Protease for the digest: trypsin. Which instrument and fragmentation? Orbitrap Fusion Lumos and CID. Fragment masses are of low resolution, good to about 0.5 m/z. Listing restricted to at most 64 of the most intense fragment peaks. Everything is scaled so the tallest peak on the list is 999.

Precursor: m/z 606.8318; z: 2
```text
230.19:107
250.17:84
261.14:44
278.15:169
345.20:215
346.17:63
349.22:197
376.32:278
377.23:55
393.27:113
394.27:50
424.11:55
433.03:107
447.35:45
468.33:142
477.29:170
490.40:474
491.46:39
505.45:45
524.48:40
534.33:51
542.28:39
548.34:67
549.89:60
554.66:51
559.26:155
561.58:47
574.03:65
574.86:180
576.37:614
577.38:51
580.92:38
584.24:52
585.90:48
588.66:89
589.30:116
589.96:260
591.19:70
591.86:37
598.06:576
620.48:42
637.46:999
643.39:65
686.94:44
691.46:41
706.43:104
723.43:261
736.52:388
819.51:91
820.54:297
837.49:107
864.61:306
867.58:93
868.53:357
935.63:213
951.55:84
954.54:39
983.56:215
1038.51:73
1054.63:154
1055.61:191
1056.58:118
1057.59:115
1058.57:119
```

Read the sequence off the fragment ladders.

For precursor m/z 606.8318 and charge 2+: neutral mass 1211.649 Da.

y series from the C-terminal end, starting value H2O + H+ (19.018):
y1 376.32: +357.30 = K(+229.16)
y2 490.40: +114.08 = N
y3 637.46: +147.06 = F
y4 736.52: +99.06 = V
y5 864.61: +128.09 = Q
y6 935.63: +71.02 = A
Final y -> MH+: 277.03 = maybe N + Y; order not shown

b series, reading in from the N-terminus, initial value a proton (1.007):
b2 278.15: +277.14 = maybe N + Y; order not shown
b3 349.22: +71.07 = A
b4 477.29: +128.07 = Q
b5 576.37: +99.08 = V
b6 723.43: +147.06 = F
b7 837.49: +114.06 = N
Beyond the last b ion, up to the whole peptide (MH+, less water): 357.16 = K(+229.16)

Together the steps give {277.14}AQVFNK[TMT6plex], with each open stretch written as its mass.

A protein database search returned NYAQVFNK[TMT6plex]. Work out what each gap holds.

The gap of 277.14 is NY, calculated 277.106.
The peptide's calculated mass is 1211.650 Da.

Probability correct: 99%
Annotation: 250.17 [a2] | 261.14 [b2-17] | 278.15 [b2] | 349.22 [b3] | 376.32 [y1] | 377.23 [y1 13C] | 433.03 [y5^2] | 468.33 [y6^2] | 477.29 [b4] | 490.40 [y2] | 491.46 [y2 13C] | 548.34 [a5] | 549.89 [y7^2] | 559.26 [b5-17] | 576.37 [b5] | 577.38 [b5 13C] | 598.06 [prec-18^2] | 620.48 [y3-17] | 637.46 [y3] | 706.43 [b6-17] | 723.43 [b6] | 736.52 [y4] | 819.51 [b7-18] | 837.49 [b7] | 864.61 [y5] | 935.63 [y6]